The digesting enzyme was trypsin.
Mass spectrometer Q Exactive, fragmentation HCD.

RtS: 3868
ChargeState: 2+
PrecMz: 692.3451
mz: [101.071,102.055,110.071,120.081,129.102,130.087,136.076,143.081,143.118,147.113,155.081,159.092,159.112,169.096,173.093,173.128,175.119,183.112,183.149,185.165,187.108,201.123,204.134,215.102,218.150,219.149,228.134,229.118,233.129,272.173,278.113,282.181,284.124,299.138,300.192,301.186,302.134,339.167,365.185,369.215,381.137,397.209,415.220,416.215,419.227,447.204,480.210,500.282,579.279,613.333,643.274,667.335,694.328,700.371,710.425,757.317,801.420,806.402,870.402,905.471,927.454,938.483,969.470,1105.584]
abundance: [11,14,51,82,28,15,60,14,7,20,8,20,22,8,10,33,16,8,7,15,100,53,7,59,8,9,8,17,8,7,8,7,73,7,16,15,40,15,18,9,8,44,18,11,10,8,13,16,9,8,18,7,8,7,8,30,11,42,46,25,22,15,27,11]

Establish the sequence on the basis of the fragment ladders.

With m/z 692.3451 and charge 2+, the precursor has a neutral mass of 1382.676 Da.

Reading from the C-terminal end, the y series starts at water plus a proton (19.018):
y1 147.113: +128.095 = K
y2 218.150: +71.037 = A
y3 365.185: +147.035 = M(+15.99)
y4 480.210: +115.025 = D
y5 643.274: +163.064 = Y
y6 757.317: +114.043 = N
y7 870.402: +113.085 = L/I
y8 969.470: +99.068 = V
Remainder from the last y ion to MH+: 414.21 = an unread stretch

b ladder, starting at 1.007 for a proton, read from the N-terminus:
b2 215.102: +214.095 = perhaps D + V (order unknown)
b3 302.134: +87.032 = S
b4 415.220: +113.086 = L/I

Partial sequence: <214.095>SLVLNYDM[Oxidation]AK. L = Leu or Ile.

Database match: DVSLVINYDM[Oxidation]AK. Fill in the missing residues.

DV accounts for the 214.095 gap (calc. 214.095).
The peptide's calculated mass is 1382.675 Da.

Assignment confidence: 0.99
Explained peaks: 129.102 (y1-18); 130.087 (y1-17); 136.076 (imm. Y); 147.113 (y1); 187.108 (a2); 201.123 (y2-17); 215.102 (b2); 218.150 (y2); 228.134 (int. IN); 278.113 (int. NY); 282.181 (int. VSL-18); 284.124 (b3-18); 300.192 (int. VSL); 301.186 (y3-64); 302.134 (b3); 365.185 (y3); 397.209 (b4-18); 415.220 (b4); 416.215 (y4-64); 480.210 (y4); 579.279 (y5-64); 643.274 (y5); 757.317 (y6); 806.402 (y7-64); 870.402 (y7); 905.471 (y8-64); 969.470 (y8); 1105.584 (y10-64)